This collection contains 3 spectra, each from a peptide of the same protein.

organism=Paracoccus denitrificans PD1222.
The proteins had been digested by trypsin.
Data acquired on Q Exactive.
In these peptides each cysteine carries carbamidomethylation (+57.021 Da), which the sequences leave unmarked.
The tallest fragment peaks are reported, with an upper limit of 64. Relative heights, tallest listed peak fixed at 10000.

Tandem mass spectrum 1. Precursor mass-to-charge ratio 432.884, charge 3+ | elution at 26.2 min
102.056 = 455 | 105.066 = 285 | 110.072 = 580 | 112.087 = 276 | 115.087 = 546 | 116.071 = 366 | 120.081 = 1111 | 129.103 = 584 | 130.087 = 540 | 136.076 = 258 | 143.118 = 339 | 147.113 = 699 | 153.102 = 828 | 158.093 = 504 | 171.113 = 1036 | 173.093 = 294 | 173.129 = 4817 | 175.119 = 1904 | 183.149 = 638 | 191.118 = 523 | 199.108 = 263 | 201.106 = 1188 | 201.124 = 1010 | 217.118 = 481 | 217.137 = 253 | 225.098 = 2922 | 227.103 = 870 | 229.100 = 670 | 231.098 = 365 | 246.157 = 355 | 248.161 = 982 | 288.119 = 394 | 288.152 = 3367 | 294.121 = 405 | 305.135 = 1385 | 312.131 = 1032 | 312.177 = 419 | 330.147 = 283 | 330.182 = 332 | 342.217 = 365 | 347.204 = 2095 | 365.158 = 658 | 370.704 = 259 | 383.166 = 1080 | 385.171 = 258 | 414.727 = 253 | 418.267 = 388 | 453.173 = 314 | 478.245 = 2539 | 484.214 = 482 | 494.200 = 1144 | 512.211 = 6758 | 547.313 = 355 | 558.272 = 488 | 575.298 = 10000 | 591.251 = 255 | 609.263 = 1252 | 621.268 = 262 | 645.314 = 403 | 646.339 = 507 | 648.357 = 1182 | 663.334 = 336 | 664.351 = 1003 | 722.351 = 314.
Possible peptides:
1) SHSAEPLPMTAR	almost certain, 99%
Explained peaks:
* 102.056 = imm E
* 110.072 = imm H
* 112.087 = imm R-NH3
* 158.093 = y1-NH3
* 173.093 = TA internal
* 175.119 = y1
* 199.108 = EP-CO internal
* 201.106 = PM-CO internal
* 225.098 = b2
* 227.103 = EP internal
* 229.100 = PM internal
* 246.157 = y2
* 288.119 = SAE internal
* 288.152 = y5 2+
* 294.121 = b3-H2O
* 305.135 = b6 2+
* 312.131 = b3
* 330.147 = PMT internal
* 347.204 = y3
* 365.158 = b4-H2O
* 383.166 = b4
* 385.171 = SAEP internal
* 478.245 = y4
* 484.214 = a5
* 494.200 = b5-H2O
* 512.211 = b5
* 558.272 = y5-NH3
* 575.298 = y5
* 591.251 = b6-H2O
* 609.263 = b6
* 722.351 = b7

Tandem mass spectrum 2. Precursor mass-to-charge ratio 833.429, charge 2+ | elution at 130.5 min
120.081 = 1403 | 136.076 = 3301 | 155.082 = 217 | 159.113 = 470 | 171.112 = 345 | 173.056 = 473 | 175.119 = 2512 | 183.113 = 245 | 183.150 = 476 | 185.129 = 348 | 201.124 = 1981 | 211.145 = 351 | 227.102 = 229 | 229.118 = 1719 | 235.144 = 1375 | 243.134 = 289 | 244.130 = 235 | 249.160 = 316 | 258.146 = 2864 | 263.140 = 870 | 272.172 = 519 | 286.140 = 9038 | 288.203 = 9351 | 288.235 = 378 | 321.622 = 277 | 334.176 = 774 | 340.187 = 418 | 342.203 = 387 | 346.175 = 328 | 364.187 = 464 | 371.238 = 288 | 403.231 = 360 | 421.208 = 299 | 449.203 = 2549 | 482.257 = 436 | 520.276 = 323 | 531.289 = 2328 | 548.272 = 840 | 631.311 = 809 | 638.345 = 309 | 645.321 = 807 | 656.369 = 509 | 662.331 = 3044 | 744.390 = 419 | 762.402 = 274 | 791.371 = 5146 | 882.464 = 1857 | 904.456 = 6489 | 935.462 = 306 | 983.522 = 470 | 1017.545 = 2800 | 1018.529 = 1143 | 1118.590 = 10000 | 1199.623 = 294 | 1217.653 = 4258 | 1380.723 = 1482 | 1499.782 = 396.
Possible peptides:
1) DGLYVTLLEMGADIR	almost certain, 99%
Explained peaks:
* 136.076 = imm Y
* 171.112 = GL internal
* 173.056 = b2
* 175.119 = y1
* 183.113 = VT-H2O internal
* 201.124 = VT internal
* 229.118 = DI internal
* 235.144 = YV-CO internal
* 243.134 = LE internal
* 258.146 = a3
* 263.140 = YV internal
* 286.140 = b3
* 288.203 = y2
* 334.176 = GLY internal
* 346.175 = YVT-H2O internal
* 364.187 = YVT internal
* 403.231 = y3
* 421.208 = a4
* 449.203 = b4
* 520.276 = a5
* 531.289 = y5
* 548.272 = b5
* 631.311 = b6-H2O
* 662.331 = y6
* 744.390 = b7-H2O
* 762.402 = b7
* 791.371 = y7
* 904.456 = y8
* 1017.545 = y9
* 1118.590 = y10
* 1217.653 = y11
* 1380.723 = y12

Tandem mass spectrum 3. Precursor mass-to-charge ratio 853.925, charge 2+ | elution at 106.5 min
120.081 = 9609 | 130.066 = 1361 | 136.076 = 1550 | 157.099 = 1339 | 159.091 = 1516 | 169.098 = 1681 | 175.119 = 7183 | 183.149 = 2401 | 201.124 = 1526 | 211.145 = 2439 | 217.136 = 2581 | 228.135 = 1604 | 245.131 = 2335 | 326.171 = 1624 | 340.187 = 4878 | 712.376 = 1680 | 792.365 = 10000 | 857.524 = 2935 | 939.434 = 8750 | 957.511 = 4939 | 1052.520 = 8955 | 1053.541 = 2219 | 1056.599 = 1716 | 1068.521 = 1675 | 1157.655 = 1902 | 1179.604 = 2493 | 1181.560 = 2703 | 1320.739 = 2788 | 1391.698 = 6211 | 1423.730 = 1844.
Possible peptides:
1) VTDPLELFGCEVTAR	almost certain, 99%
Explained peaks:
* 120.081 = imm F
* 175.119 = y1
* 183.149 = PL-CO internal
* 201.124 = b2
* 211.145 = PL internal
* 326.171 = DPL internal
* 340.187 = PLE internal
* 792.365 = y7
* 939.434 = y8
* 1052.520 = y9
* 1181.560 = y10
* 1391.698 = y12

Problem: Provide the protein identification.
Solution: 3-phosphoshikimate 1-carboxyvinyltransferase (aroA, A1B474).

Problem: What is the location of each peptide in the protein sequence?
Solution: SHSAEPLPMTAR (2-13), VTDPLELFGCEVTAR (134-148), DGLYVTLLEMGADIR (275-289).

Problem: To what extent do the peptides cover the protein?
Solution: Covered: 42 of 443 residues = 9%.